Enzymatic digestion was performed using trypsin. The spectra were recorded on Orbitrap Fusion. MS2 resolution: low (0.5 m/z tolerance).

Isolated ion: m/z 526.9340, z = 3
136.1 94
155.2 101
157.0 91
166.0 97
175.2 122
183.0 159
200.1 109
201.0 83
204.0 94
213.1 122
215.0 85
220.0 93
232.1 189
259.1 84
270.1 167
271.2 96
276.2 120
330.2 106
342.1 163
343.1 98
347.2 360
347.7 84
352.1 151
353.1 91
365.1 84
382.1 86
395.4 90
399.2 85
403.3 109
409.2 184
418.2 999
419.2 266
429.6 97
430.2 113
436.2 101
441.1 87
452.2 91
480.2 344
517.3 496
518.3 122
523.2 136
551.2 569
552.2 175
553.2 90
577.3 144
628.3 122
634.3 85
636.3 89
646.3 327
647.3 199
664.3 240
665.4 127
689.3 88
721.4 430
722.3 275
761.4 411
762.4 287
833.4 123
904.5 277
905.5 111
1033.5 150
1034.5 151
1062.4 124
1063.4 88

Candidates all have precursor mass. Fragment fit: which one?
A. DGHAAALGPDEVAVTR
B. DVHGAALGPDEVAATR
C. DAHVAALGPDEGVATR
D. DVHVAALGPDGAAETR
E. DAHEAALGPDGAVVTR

DVHGAALGPDEVAATR, candidate B. The b and y ions that match come to 11 for A, 17 for B, 4 for C, 6 for D and 7 for E.

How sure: near certain
Ion assignments:
* 175.2 = y1
* 215.0 = b2
* 259.1 = y2-NH3 or y5^2+
* 276.2 = y2 or b6^2+
* 330.2 = y3-NH3
* 347.2 = y3
* 352.1 = b3
* 409.2 = b4
* 418.2 = y4
* 419.2 = y4 M+1
* 429.6 = y8^2+
* 452.2 = a5
* 480.2 = b5
* 517.3 = y5
* 518.3 = y5 M+1
* 551.2 = b6
* 552.2 = b6 M+1
* 646.3 = y6
* 664.3 = b7
* 665.4 = b7 M+1
* 721.4 = b8
* 761.4 = y7
* 1062.4 = b11
* 1063.4 = b11 M+1